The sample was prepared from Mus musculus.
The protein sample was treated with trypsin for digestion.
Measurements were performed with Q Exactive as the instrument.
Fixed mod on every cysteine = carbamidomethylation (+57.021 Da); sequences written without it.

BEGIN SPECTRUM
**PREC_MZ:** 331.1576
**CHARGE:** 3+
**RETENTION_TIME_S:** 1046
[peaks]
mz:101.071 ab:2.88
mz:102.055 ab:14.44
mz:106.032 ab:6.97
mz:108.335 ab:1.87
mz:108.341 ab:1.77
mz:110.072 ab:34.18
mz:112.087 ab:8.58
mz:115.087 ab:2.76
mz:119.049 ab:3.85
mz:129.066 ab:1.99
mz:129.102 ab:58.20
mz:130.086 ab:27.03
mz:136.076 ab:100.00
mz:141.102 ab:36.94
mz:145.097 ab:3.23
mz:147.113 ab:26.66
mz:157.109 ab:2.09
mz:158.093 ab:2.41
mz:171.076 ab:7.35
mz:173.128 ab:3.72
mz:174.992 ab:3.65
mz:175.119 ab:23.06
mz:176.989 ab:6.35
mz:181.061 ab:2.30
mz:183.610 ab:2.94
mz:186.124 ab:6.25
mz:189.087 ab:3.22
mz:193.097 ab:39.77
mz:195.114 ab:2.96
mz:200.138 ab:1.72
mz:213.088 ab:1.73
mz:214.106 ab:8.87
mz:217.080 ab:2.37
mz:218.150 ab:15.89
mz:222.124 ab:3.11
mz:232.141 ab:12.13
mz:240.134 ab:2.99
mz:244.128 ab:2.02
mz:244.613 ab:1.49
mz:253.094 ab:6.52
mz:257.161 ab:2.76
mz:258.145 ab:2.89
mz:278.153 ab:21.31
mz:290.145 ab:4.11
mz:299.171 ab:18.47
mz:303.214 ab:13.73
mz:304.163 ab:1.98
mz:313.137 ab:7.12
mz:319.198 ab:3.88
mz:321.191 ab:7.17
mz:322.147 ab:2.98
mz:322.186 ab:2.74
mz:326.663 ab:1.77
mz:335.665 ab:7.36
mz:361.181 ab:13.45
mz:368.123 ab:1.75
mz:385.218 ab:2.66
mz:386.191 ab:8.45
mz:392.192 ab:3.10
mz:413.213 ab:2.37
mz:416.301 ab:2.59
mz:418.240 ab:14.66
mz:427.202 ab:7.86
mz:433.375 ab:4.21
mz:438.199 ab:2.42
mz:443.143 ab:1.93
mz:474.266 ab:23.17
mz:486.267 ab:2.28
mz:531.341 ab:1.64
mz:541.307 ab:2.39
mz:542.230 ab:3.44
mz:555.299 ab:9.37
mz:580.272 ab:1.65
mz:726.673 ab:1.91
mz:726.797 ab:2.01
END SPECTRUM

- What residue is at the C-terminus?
  Lysine (K).

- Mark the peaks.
  110.072 is imm(H); 112.087 is imm(R-NH3); 129.102 is y1-H2O; 130.086 is y1-NH3; 136.076 is imm(Y); 147.113 is y1; 189.087 is int TD-CO; 193.097 is a2; 217.080 is int TD; 253.094 is int DH; 278.153 is y4++; 303.214 is y2; 326.663 is y5-H2O++; 335.665 is y5++; 368.123 is int DHD; 386.191 is y6++; 418.240 is y3; 555.299 is y4

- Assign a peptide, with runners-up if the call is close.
  * GYTDHDRK (99%)

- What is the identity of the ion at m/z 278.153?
  m/z 278.153 is labelled y4++, which refers to the last 4 residues (HDRK), charge 2+.